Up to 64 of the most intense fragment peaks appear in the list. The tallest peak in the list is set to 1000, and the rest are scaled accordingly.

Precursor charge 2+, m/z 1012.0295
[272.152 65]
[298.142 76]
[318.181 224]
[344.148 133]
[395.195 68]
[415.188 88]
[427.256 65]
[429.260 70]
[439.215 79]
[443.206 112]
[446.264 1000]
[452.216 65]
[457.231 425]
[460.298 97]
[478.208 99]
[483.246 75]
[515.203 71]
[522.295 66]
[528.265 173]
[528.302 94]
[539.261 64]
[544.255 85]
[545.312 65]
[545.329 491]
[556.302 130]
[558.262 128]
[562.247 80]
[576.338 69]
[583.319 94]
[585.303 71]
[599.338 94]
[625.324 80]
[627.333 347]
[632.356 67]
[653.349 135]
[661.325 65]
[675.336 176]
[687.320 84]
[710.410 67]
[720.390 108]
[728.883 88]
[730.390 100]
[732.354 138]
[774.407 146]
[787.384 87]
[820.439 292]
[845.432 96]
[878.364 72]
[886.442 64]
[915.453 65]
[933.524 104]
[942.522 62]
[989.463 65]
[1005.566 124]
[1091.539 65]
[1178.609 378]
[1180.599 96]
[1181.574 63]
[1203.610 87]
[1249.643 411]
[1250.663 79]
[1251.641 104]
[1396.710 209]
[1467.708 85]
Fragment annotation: {"446.264": "y4+", "545.329": "y5+ +V", "632.356": "y6+ +S", "820.439": "y8+ +TS", "933.524": "y9+ +L", "1178.609": "y11+ +C[+71.0371]A", "1249.643": "y12+ +A", "625.324": "y12++", "1396.710": "y13+ +F", "457.231": "b4+", "556.302": "b5+ +V", "627.333": "b6+ +A", "774.407": "b7+ +F", "845.432": "b8+ +A", "1203.610": "b11+ +C[+71.0371]AL", "528.302": "y5-NH3+", "439.215": "b4-H2O+", "599.338": "a6+", "318.181": "VAF internal", "344.148": "EDV internal"}
Possible identities: {"VIEDVAFAC[+71.0371]ALTSSVPTTK": 0.99}
PTMs: propionamide on C9
Theoretical neutral mass: 2022.0343 Da
Precursor mass error: +5.0 ppm
Matched intensity: 56%
Bond coverage: 10 of 18

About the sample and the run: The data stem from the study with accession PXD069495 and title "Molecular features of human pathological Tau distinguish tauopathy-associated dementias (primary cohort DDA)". The sample material stems from Homo sapiens. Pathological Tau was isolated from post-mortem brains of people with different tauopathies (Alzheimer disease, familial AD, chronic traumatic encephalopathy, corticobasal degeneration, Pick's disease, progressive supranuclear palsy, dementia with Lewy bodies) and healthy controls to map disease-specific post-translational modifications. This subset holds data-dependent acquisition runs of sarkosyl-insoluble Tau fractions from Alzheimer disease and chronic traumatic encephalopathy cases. Experimental condition: material: cerebral cortex; clinical group: chronic traumatic encephalopathy; extract: sarkosyl-insoluble fraction. Digest: trypsin. The instrument in this experiment was timsTOF Pro.